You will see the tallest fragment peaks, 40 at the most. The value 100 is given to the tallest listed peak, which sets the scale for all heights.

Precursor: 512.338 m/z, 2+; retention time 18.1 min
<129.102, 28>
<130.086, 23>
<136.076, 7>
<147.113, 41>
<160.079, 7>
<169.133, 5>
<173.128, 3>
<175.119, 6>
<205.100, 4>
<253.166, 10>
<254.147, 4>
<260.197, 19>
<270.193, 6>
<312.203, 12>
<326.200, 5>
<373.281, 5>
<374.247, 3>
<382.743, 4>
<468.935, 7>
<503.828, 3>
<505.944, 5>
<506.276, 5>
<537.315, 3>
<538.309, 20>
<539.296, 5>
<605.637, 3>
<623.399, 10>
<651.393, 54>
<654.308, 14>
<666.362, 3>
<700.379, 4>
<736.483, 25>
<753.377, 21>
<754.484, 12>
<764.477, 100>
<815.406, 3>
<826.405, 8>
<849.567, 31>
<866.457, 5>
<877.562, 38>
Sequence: IRPNGILIK (0.99)
Elemental formula: C47H86N14O11; Calculated monoisotopic mass: 1022.6600 Da; Explained intensity: 76%; Cleavages seen: 5 of 8; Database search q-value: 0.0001; Source protein: beta-N-acetylhexosaminidase (Amuc_1924, B2UNM1); Position in protein: 82-90; Precursor neutral mass: 1022.661 Da; Order taken from the database: I1-R2, P3-G5
Peaks accounted for:
ion	m/z
y1-18	129.102
y1-17	130.086
y1	147.113
b2-17	253.166
y2	260.197
b2	270.193
b6^2	326.200
y3	373.281
b7^2	382.743
parent-17^2	503.828
b5	538.309
a6	623.399
b6	651.393
a7	736.483
y7	754.484
b7	764.477
a8	849.567
b8	877.562

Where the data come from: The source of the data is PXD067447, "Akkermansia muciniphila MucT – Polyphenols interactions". Derived from Akkermansia muciniphila ATCC BAA-835. Sample details: strain: MucT (ATCC BAA-835); material: cells; medium: basal medium; treatment: vehicle control; time: 12 h. Enzymatic digestion was performed using trypsin. The measurements used Orbitrap Exploris 480 as the mass spectrometer and HCD for fragmentation.